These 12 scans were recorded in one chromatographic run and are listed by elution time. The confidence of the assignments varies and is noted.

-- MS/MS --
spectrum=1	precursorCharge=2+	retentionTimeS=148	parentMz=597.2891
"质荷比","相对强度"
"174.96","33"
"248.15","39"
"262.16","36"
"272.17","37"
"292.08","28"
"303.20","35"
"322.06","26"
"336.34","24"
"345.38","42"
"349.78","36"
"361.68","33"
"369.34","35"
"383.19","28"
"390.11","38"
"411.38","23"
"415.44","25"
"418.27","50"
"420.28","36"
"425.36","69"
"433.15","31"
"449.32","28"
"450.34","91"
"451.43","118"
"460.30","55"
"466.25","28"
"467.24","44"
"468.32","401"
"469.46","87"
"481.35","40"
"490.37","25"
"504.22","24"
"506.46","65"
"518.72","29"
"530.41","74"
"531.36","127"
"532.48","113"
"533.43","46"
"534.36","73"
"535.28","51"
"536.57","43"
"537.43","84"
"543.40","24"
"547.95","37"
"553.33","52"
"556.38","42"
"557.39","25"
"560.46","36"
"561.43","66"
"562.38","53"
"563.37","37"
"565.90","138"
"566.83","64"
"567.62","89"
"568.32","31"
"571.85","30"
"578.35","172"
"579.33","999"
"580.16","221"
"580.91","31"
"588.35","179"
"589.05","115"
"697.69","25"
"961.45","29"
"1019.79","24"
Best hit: not identified

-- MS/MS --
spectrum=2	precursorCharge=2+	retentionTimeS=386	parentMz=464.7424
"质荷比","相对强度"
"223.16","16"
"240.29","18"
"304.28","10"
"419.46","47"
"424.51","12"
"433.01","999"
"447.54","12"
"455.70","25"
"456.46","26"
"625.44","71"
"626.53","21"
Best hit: M(ox)RPAPQGR (confidence 60%)
Ions assigned: 455.70 (p-H2O^2+); 625.44 (y6); 626.53 (y6 isotope)

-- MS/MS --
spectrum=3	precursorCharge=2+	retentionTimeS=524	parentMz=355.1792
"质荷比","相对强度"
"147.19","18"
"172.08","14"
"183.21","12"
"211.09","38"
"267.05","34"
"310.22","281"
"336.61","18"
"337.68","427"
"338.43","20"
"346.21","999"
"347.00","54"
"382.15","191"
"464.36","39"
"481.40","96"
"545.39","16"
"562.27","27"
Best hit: unknown

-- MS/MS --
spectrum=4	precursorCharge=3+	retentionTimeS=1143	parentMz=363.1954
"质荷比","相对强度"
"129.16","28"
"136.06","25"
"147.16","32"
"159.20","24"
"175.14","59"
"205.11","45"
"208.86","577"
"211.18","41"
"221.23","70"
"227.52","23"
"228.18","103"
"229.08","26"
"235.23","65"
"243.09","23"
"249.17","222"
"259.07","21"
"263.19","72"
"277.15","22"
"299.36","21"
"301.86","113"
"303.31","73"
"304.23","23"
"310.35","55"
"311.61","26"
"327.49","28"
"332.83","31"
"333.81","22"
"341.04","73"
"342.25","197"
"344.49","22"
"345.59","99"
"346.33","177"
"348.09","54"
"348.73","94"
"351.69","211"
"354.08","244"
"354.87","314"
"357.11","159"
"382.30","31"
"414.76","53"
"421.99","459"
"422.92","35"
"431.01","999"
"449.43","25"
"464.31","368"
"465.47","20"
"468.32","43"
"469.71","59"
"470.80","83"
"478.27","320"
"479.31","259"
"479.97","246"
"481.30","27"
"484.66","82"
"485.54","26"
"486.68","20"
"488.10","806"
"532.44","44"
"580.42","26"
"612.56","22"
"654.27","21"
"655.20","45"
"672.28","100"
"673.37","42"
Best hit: unknown

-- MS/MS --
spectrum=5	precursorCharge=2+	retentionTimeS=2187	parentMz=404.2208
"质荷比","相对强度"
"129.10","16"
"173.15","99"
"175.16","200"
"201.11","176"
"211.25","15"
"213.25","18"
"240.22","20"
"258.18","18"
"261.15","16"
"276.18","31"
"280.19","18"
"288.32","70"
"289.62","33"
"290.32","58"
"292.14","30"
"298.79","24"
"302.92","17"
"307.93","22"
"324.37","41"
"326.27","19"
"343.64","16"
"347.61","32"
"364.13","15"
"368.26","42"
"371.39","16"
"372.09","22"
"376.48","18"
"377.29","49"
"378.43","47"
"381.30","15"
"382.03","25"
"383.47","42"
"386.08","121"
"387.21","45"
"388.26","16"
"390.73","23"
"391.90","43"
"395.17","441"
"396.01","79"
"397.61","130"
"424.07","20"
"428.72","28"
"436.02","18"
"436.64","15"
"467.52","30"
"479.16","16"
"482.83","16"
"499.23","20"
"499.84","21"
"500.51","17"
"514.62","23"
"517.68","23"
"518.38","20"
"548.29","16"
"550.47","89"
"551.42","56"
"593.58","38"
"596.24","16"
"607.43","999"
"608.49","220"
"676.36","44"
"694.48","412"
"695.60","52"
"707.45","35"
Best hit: ISGFIDR (confidence 75%)
Ions assigned: 173.15 (a2); 175.16 (y1); 201.11 (b2); 290.32 (y2); 395.17 (p-H2O^2+); 518.38 (b5); 550.47 (y4); 607.43 (y5); 608.49 (y5 isotope); 676.36 (y6-H2O); 694.48 (y6); 695.60 (y6 isotope)

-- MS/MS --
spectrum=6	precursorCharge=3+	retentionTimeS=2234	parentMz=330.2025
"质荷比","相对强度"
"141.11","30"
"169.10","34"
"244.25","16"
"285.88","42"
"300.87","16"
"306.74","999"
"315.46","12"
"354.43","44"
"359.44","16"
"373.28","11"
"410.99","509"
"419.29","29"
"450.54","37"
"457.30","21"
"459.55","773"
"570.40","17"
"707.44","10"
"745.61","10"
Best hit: KNLTLMIR (confidence 30%)
Ions assigned: 285.88 (b5^2+); 419.29 (y3); 457.30 (b4); 570.40 (b5)

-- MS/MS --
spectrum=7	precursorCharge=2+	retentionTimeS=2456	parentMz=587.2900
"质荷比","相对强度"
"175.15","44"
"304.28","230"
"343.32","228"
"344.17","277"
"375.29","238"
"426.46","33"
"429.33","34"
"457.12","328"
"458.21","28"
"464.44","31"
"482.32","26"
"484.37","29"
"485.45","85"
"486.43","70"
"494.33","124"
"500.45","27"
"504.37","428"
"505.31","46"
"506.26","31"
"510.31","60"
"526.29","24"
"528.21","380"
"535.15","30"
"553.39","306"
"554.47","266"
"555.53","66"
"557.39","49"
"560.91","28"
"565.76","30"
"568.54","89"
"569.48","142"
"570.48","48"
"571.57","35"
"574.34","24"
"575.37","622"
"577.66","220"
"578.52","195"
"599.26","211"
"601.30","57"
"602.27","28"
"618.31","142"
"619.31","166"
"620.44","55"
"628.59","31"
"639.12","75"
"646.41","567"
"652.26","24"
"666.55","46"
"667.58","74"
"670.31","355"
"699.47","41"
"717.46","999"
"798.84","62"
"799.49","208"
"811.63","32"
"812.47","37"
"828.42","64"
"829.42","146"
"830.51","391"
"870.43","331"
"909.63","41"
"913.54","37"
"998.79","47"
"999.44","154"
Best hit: none found

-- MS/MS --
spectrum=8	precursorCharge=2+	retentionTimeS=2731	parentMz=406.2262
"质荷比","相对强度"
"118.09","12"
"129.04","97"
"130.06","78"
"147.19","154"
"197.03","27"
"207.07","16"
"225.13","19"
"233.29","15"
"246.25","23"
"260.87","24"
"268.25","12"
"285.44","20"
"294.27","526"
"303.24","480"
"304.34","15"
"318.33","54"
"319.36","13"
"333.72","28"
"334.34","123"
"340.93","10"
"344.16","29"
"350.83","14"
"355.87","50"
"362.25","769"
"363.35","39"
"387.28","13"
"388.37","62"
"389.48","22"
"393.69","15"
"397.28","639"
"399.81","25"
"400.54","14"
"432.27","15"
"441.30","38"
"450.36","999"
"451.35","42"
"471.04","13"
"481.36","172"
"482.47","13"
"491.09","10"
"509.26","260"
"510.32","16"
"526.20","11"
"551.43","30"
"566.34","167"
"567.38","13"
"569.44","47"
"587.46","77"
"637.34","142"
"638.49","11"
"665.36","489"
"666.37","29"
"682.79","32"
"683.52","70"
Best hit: not identified

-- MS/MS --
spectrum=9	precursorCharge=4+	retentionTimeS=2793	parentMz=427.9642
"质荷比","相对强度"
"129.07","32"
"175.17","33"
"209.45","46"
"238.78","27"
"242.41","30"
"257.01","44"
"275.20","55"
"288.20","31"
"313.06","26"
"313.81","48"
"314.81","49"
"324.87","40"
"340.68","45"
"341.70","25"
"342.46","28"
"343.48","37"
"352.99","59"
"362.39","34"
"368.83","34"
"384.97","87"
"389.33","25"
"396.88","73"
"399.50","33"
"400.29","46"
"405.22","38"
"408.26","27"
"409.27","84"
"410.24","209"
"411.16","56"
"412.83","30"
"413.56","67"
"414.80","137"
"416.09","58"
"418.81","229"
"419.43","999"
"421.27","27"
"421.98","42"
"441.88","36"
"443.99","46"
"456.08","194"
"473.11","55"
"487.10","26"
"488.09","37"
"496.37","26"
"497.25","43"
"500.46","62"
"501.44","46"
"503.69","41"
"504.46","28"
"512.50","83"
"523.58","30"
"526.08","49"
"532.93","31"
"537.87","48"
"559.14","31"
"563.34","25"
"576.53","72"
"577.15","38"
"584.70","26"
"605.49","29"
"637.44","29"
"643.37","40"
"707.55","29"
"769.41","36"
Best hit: unidentified

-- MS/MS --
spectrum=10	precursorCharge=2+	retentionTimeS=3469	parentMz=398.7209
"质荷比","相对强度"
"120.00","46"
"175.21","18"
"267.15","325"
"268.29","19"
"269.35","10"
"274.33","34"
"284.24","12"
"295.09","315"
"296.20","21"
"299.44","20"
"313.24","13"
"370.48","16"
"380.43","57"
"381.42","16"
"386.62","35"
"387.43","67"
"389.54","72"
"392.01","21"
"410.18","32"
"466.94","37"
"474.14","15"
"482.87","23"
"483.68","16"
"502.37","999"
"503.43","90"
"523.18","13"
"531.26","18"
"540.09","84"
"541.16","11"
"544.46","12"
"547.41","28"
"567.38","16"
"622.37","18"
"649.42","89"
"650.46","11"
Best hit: FFLANGK (confidence 70%)
Ions assigned: 267.15 (a2); 295.09 (b2); 380.43 (a3); 502.37 (y5); 503.43 (y5 isotope); 649.42 (y6)

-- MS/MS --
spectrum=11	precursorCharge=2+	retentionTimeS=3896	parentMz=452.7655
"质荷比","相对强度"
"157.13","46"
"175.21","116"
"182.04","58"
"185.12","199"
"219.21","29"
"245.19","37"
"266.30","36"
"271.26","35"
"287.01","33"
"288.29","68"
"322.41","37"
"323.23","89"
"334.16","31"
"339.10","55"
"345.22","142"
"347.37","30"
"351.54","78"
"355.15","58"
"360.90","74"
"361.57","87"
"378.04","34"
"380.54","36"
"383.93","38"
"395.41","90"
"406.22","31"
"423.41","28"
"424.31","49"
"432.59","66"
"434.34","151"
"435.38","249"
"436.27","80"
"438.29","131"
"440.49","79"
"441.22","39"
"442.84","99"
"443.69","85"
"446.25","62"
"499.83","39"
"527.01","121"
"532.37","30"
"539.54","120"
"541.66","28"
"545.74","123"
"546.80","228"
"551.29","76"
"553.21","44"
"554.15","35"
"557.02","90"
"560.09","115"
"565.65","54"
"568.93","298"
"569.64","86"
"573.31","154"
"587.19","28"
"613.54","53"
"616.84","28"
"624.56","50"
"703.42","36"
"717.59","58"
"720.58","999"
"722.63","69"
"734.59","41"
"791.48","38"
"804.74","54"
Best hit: unknown

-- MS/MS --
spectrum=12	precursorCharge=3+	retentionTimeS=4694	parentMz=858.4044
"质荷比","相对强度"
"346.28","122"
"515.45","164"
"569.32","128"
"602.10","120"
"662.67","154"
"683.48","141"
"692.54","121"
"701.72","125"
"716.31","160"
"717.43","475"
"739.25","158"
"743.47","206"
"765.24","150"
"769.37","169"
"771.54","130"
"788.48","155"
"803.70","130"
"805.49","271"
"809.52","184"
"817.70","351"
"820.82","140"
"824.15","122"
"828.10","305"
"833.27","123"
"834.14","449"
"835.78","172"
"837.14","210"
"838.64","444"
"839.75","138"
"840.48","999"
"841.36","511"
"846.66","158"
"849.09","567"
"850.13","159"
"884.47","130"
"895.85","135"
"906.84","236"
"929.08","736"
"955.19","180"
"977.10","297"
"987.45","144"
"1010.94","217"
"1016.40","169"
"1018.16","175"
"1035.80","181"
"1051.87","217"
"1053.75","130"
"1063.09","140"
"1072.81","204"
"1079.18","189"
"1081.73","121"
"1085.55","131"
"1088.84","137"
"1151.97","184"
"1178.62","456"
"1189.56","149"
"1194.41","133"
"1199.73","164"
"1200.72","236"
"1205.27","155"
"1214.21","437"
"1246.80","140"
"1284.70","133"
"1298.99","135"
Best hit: no confident match

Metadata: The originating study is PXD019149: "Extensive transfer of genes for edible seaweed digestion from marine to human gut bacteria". The material is from Bacteroides thetaiotaomicron. Protease used: trypsin. These are CID spectra acquired on LTQ Orbitrap Classic. Fragment masses are of low resolution, good to about 0.5 m/z.